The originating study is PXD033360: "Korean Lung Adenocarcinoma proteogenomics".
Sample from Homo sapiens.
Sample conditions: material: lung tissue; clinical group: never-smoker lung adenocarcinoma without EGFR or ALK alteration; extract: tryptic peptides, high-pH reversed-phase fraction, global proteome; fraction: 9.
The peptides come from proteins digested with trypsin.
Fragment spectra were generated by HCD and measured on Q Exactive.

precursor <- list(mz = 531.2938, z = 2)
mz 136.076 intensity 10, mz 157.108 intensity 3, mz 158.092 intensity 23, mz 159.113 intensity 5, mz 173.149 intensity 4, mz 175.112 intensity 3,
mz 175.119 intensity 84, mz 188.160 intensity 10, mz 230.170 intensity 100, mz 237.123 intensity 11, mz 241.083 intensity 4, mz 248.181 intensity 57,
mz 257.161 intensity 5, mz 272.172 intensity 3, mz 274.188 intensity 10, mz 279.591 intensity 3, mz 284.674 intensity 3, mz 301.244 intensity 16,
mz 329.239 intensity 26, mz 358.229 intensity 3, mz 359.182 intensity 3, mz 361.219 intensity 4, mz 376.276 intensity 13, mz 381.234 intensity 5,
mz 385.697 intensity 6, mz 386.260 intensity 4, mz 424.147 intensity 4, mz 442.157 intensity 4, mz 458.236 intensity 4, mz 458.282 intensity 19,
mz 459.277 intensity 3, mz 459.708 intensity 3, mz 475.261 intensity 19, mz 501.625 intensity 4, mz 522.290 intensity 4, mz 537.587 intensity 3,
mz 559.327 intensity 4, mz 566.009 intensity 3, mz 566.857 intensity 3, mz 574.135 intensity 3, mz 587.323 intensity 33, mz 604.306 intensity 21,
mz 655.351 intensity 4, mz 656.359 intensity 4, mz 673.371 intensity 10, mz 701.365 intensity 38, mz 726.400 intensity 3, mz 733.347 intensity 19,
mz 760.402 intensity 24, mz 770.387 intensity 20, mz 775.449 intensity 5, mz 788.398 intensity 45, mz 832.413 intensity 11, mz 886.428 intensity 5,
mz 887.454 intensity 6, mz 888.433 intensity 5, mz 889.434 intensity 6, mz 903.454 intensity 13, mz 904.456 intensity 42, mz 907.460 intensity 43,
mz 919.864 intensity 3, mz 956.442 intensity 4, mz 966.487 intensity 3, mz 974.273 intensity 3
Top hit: [TMT6plex]-VEENSVR
How sure: very high, 99%
Mods: a TMT 6/10/11-plex tag on the N-terminus; Formula: C41[13C]4H77N12[15N]O16; Bonds covered: 6 of 6; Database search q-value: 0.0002; Protein match: PHD finger protein 3 (PHF3, Q92576); Location: 118-124; Species: Homo sapiens; Order not fixed by the main ion series: none
Peak assignments: 157.108 -> y1-18; 158.092 -> y1-17; 175.119 -> y1; 230.170 -> intact tag; 257.161 -> y2-17; 274.188 -> y2; 301.244 -> a1; 329.239 -> b1; 361.219 -> y3; 458.236 -> y4-17; 458.282 -> b2; 475.261 -> y4; 522.290 -> precursor-18^2; 559.327 -> a3; 587.323 -> b3; 604.306 -> y5; 673.371 -> a4; 701.365 -> b4; 733.347 -> y6; 760.402 -> a5; 770.387 -> b5-18; 788.398 -> b5